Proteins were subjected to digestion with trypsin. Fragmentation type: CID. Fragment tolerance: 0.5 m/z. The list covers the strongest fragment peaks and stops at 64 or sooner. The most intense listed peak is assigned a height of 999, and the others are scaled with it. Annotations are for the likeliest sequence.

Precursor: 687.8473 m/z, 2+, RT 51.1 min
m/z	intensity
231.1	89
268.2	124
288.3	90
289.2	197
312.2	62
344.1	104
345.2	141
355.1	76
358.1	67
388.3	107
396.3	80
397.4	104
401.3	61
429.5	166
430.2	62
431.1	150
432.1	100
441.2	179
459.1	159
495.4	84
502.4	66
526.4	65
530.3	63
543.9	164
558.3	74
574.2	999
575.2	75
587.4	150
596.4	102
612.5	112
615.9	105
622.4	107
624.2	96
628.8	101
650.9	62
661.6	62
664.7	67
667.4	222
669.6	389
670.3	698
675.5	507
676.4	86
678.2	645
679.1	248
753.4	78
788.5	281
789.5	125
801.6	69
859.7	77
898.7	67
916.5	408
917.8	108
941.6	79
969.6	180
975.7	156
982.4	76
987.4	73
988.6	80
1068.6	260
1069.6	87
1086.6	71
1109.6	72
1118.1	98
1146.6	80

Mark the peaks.
574.2 (y5+ or y10++) | 675.5 (y6+) | 916.5 (y8+) | 788.5 (y7+) | 1068.6 (b10-H2O+) | 289.2 (y2+) | 969.6 (b9-H2O+) | 441.2 (b4-H2O+ or y4-H2O+) | 587.4 (b5+) | 789.5 (y7+ M+1) | 388.3 (y3+) | 1069.6 (b10-H2O+ M+1) | 676.4 (y6+ M+1) | 1146.6 (y10+) | 987.4 (b9+) | 1086.6 (b10+) | 801.6 (b7+) | 312.2 (b3-H2O+)

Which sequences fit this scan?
{"EVTEQLTDAVNR": 0.99}